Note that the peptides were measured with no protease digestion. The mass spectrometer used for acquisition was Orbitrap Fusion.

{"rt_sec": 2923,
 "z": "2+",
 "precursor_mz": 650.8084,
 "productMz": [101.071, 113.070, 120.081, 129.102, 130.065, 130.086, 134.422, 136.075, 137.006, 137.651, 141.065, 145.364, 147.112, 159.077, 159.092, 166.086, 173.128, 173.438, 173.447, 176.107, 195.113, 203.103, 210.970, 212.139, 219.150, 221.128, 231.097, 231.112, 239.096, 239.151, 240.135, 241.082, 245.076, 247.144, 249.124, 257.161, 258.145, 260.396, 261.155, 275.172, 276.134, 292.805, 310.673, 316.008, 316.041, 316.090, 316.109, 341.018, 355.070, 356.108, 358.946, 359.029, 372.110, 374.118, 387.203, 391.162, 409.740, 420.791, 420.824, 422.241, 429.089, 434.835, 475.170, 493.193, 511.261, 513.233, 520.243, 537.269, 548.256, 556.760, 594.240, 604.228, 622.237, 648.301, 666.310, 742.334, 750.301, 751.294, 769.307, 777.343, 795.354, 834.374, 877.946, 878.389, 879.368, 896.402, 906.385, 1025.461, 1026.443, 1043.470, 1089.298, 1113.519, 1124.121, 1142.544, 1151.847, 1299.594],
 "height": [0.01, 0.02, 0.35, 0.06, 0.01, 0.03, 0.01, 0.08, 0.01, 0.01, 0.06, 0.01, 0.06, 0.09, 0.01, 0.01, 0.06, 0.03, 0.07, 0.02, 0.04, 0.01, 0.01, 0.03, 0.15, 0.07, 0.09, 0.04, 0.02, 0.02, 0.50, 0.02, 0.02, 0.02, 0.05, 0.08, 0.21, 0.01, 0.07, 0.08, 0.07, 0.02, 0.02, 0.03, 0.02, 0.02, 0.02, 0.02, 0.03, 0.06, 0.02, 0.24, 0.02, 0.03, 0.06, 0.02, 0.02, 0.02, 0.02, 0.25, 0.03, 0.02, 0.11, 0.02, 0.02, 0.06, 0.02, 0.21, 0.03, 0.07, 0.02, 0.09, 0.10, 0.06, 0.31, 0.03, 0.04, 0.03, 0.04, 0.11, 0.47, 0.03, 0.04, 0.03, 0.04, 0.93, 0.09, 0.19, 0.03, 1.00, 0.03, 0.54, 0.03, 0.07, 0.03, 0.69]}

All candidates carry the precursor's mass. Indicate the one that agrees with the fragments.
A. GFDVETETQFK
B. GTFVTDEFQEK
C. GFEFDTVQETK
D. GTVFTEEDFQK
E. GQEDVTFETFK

D
b and y ions matched to peaks: 3 for A, 6 for B, 1 for C, 13 for D and 3 for E.

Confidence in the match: 0.99
Ion assignments: 147.112 = y1 | 275.172 = y2 | 422.241 = y3 | 537.269 = y4 | 666.310 = y5 | 795.354 = y6 | 896.402 = y7 | 1043.470 = y8 | 1142.544 = y9 | 159.077 = b2 | 258.145 = b3 | 879.368 = b8 | 1026.443 = b9 | 129.102 = y1-H2O | 130.086 = y1-NH3 | 257.161 = y2-H2O | 520.243 = y4-NH3 | 648.301 = y5-H2O | 777.343 = y6-H2O | 878.389 = y7-H2O | 1025.461 = y8-H2O | 513.233 = y8-H2O++ | 141.065 = b2-H2O | 240.135 = b3-H2O | 387.203 = b4-H2O | 203.103 = internal-TE-CO | 219.150 = internal-VF-CO | 221.128 = internal-FT-CO | 231.097 = internal-TE | 231.112 = internal-FT-H2O | 245.076 = internal-ED | 247.144 = internal-VF | 249.124 = internal-FT | 276.134 = internal-FQ | 356.108 = internal-EED-H2O | 374.118 = internal-EED | 391.162 = internal-DFQ | 475.170 = internal-TEED | 101.071 = imm Q | 120.081 = imm F